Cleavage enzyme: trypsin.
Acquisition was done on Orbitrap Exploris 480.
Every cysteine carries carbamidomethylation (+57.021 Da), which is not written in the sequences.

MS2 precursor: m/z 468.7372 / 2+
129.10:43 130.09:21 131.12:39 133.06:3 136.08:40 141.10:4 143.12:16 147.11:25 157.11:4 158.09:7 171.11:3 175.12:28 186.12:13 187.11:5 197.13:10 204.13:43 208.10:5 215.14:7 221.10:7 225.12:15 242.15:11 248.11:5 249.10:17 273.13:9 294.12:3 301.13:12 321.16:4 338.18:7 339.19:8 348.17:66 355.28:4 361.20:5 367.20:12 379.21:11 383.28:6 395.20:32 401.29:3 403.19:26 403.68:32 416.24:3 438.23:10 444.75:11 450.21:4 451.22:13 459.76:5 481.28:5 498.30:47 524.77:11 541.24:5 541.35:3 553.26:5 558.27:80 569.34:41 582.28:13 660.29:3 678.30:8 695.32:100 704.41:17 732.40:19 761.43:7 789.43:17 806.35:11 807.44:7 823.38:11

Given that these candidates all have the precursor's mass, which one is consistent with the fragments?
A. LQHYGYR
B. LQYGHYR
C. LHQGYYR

(A)

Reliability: 0.99
Assignments: immonium Y 136.08 | y1-H2O 157.11 | y1-NH3 158.09 | y1 175.12 | b2-NH3 225.12 | b2 242.15 | int HY-CO 273.13 | int HY 301.13 | y2-NH3 321.16 | y2 338.18 | y5^2 348.17 | b3-H2O 361.20 | b3 379.21 | y3 395.20 | y6-NH3^2 403.68 | y4-NH3 541.24 | y4 558.27 | y5-NH3 678.30 | y5 695.32 | y6 823.38